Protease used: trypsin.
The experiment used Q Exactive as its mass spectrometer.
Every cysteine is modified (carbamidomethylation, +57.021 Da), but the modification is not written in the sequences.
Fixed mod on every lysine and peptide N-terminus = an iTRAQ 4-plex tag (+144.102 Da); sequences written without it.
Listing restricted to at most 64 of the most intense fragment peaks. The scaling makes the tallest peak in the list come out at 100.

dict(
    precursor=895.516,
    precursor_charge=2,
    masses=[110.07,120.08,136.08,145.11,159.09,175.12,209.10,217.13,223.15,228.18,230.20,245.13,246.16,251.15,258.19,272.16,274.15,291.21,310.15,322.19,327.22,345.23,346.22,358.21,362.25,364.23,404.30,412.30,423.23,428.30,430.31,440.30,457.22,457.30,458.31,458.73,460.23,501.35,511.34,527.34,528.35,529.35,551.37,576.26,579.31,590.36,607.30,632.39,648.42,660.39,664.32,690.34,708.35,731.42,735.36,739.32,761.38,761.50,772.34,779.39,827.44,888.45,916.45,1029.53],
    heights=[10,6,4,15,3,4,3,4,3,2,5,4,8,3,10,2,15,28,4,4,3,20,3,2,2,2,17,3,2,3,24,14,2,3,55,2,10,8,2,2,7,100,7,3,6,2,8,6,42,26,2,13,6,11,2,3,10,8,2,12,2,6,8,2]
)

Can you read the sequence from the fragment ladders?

Given a precursor m/z of 895.516 and a charge of 2+, the neutral mass equals 1789.017 Da.

y ladder as read from the C-terminus, with water plus a proton (19.018) as the base:
y1 291.21: +272.19 = K(+144.10)
y2 404.30: +113.09 = L/I
y3 551.37: +147.07 = F
y4 648.42: +97.05 = P
y5 761.50: +113.08 = L/I
The gap from the last y ion to the whole peptide (MH+) is 1028.52, which corresponds to a gap (residues unknown)

The b series goes from the N-terminus, and its starting value is a proton (1.007):
b1 274.15: +273.14 = E with the terminal +144.10
b2 460.23: +186.08 = W
b3 607.30: +147.07 = F
b4 708.35: +101.05 = T
b5 779.39: +71.04 = A
b6 916.45: +137.06 = H
b7 1029.53: +113.08 = L/I

The peptide EWFTAHIIPFLK is the match, with a theoretical mass of 1789.017 Da. Note that the steps do not separate L from I.

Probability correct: 99%
Peak annotations:
110.07	imm H
120.08	imm F
145.11	intact tag
159.09	imm W
246.16	a1
274.15	b1
291.21	y1
310.15	internal-TAH
322.19	internal-AHI
358.21	internal-IPF
364.23	internal-HII
404.30	y2
423.23	internal-TAHI
457.22	internal-FTAH
458.73	b6++
460.23	b2
551.37	y3
579.31	a3
607.30	b3
648.42	y4
690.34	b4-H2O
708.35	b4
761.38	b5-H2O
761.50	y5
779.39	b5
888.45	a6
916.45	b6
1029.53	b7